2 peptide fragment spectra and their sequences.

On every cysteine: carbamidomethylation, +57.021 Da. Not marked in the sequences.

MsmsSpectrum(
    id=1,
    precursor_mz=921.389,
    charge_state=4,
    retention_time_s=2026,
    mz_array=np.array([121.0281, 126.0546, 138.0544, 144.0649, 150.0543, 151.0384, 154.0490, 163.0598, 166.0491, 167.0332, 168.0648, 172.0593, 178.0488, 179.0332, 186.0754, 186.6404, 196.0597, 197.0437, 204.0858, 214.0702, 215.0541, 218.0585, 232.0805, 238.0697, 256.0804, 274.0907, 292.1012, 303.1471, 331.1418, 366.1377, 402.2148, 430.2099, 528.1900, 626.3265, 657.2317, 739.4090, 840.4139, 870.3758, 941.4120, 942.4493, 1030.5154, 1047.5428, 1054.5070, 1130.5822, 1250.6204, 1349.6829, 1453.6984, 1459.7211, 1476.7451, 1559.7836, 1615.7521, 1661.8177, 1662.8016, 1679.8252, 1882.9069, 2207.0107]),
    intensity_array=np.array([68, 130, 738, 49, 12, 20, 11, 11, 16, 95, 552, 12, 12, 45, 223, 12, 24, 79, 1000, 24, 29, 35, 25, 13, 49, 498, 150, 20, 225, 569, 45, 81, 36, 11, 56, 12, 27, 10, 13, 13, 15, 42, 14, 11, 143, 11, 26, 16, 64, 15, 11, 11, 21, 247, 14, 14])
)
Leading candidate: CGLVPVLAENYN(HexNAc4Hex5NeuAc2)K selected as M+1
Confidence: 0.90
Modifications: an N-glycan of composition HexNAc4Hex5NeuAc2 on N12
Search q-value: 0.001
Labelled peaks: HexNAc at 204.0858, HexNAc fragment at 138.0544, HexHexNAc at 366.1377, HexNAc-2H2O at 168.0648, NeuAc-H2O at 274.0907, Y1 at 1679.8252, b3 at 331.1418, HexNAc-H2O at 186.0754, NeuAc at 292.1012, b4 at 430.2099, Y0 at 1476.7451, HexHexNAcNeuAc at 657.2317, HexNAc fragment at 144.0649, a4 at 402.2148, y9 at 1047.5428, Hex2HexNAc at 528.1900, b2 at 218.0585, Y1++ at 840.4139, a3 at 303.1471, y9-NH3 at 1030.5154, Y4 at 2207.0107, Y2 at 1882.9069, b7 at 739.4090, b6 at 626.3265

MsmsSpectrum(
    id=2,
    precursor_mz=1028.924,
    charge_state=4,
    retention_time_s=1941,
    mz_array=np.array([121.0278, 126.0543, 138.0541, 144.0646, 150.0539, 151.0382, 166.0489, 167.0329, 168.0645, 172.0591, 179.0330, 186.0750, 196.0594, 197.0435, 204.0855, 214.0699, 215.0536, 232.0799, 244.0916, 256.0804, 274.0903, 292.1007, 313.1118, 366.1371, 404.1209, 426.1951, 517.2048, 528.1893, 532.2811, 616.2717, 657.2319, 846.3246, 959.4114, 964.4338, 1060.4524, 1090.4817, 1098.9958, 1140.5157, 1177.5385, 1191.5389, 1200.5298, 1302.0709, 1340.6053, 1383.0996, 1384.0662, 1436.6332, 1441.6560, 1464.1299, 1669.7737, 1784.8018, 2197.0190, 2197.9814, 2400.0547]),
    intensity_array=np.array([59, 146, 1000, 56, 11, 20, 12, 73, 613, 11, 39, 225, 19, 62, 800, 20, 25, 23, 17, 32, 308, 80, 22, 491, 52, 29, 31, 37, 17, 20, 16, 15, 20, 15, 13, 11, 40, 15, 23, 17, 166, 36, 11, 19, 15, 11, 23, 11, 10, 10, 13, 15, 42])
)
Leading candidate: DQCIVDDITYNVN(HexNAc4Hex5NeuAc1)DTFHK selected as M+2
Confidence: 0.90
Modifications: an N-glycan of composition HexNAc4Hex5NeuAc1 on N13
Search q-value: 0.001
Labelled peaks: HexNAc fragment at 138.0541, HexNAc at 204.0855, HexNAc-2H2O at 168.0645, HexHexNAc at 366.1371, NeuAc-H2O at 274.0903, HexNAc-H2O at 186.0750, Y1++ at 1200.5298, NeuAc at 292.1007, HexNAc fragment at 144.0646, b3 at 404.1209, Y1 at 2400.0547, Y0++ at 1098.9958, Hex2HexNAc at 528.1893, Y2++ at 1302.0709, b4 at 517.2048, b5 at 616.2717, b8 at 959.4114, Y3++ at 1383.0996, b2 at 244.0916, y4 at 532.2811, HexHexNAcNeuAc at 657.2319, b7 at 846.3246, b9 at 1060.4524, b12 at 1436.6332, Y4++ at 1464.1299

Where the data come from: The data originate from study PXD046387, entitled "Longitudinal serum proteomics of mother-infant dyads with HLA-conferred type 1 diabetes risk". Biological source: Homo sapiens. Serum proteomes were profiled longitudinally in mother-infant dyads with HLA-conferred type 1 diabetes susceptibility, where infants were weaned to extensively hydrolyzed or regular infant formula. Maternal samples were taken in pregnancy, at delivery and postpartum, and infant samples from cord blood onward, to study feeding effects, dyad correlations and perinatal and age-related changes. Sample conditions: material: serum; clinical group: HLA-conferred type 1 diabetes risk; time: time of delivery. Proteolysis was carried out with trypsin. Spectra were acquired by HCD fragmentation; the instrument was Q Exactive HF.